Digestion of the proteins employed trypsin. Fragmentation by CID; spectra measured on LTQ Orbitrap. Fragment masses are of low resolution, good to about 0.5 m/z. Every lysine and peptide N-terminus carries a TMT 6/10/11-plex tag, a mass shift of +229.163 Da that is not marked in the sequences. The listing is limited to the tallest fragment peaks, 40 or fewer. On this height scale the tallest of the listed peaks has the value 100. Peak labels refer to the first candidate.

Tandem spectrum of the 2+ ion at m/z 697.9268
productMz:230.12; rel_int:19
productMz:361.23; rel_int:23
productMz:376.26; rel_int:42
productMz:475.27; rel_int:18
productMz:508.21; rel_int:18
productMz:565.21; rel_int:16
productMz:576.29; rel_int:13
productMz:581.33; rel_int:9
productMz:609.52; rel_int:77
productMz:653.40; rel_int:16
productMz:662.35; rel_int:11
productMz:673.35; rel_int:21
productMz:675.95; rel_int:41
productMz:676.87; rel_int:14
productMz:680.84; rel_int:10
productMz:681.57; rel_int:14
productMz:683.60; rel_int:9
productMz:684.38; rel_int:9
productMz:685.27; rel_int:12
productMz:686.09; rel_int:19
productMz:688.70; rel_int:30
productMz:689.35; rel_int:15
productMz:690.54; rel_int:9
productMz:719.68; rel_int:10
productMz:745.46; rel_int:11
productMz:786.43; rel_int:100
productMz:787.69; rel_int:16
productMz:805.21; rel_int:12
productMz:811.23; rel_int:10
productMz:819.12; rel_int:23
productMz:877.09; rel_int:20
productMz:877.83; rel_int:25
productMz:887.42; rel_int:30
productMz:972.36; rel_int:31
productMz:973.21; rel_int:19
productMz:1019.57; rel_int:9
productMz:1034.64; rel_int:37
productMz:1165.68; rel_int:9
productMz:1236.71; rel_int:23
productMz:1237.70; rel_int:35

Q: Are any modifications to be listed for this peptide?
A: No reportable modification.

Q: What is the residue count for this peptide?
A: 8 residues.

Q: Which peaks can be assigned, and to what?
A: 376.26: y1 | 475.27: y2 | 576.29: y3 | 786.43: y5 | 887.42: y6 | 1034.64: y7 | 361.23: b1 | 508.21: b2 | 609.52: b3 | 1019.57: b7 | 581.33: a3 | 688.70: p-18^2+

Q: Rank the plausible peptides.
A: MFTPLTVK
Conf.: almost certain

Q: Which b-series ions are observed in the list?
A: b1, b2, b3 and b7.

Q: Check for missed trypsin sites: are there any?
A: None were missed.